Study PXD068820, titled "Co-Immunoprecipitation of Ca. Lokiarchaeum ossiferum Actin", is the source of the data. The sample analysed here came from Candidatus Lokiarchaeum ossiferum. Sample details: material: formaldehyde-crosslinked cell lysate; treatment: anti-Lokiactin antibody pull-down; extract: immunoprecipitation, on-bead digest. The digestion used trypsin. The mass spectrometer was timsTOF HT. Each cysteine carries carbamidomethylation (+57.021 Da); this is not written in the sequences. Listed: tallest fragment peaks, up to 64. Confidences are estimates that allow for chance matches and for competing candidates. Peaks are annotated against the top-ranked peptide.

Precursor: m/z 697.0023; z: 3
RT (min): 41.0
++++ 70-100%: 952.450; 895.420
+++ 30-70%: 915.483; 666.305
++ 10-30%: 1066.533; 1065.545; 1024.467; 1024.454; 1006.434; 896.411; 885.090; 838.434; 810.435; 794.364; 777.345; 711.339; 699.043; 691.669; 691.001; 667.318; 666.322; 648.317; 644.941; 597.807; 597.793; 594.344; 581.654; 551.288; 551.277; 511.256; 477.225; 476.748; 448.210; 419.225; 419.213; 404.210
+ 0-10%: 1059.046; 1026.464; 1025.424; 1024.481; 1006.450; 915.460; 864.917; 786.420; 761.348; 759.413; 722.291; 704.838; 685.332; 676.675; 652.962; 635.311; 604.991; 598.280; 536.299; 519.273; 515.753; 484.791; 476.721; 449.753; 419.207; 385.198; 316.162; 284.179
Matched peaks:
y4 404.210
b7^2+ 419.213
y8^2+ 448.210
b8^2+ 476.721
y5 551.277
b5 594.344
b10^2+ 597.793
b11^2+ 648.317
y6 666.305
precursor-H2O^3+ 691.001
b13-NH3^2+ 761.348
y7-NH3 777.345
y7 794.364
y8 895.420
b8 952.450
y9-H2O 1006.450
y9 1024.454
b9 1065.545
Best candidate: FVHPIDQDIETQDFADAK
ID confidence: high
Modifications: none
Chemical formula: C93H137N23O32
Precursor error: +2.4 ppm
Matched intensity: 46%
Bond coverage: 9 of 17
From protein: Gelsolin-like domain-containing protein (NEF87_003151, A0ABY6HTX3)
Location: 257-274
Precursor neutral mass: 2087.985 Da